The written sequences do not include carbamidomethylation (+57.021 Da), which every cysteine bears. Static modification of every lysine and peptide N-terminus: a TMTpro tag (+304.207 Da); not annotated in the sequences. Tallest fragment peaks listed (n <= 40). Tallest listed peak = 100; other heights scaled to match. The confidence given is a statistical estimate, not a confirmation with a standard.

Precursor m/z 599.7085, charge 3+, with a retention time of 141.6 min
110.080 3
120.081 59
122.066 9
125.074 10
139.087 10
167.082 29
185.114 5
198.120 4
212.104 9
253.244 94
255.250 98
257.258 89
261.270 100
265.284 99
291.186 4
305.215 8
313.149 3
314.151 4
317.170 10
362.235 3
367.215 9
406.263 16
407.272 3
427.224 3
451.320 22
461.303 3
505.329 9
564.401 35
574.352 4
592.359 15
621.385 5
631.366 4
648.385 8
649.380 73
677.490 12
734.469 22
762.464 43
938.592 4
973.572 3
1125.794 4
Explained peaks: y_1 = 451.320, y_2 = 564.401, y_3 = 677.490, y_5 = 938.592, b_1 = 406.263, b_2 = 505.329, b_3 = 592.359, b_4 = 649.380, b_5 = 762.464, b_7 = 973.572, b_3-18 = 574.352, b_4-18 = 631.366, a_4 = 621.385, a_5 = 734.469, immonium F = 120.081, cleaved tag = 305.215
Sequences that fit: {"TVSGIPNFILK": "99%"}
Modifications: only the fixed ones; Molecular formula: C72[13C]14H143N15[15N]4O21; Mass error: -1.1 ppm; Matched intensity: 35%; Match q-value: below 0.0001; Protein's organism: Cricetulus griseus

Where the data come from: organism=Cricetulus griseus. The study examines how S-sulfocysteine, a cysteine derivative used in feeds, is taken up and metabolized by antibody-producing CHO-K1 GS cells during a fed-batch process. Cells fed cysteine or S-sulfocysteine were sampled over culture days for metabolomics and TMT-based proteomics. These runs are high-pH fractions of one TMT-multiplexed day-10 proteome sample. The sample: run type: fraction series; strain: CHO-K1 GS; material: cells; extract: tryptic peptides, high pH reversed-phase fraction; fraction: fraction 4. Digest: trypsin. Source instrument: timsTOF Pro.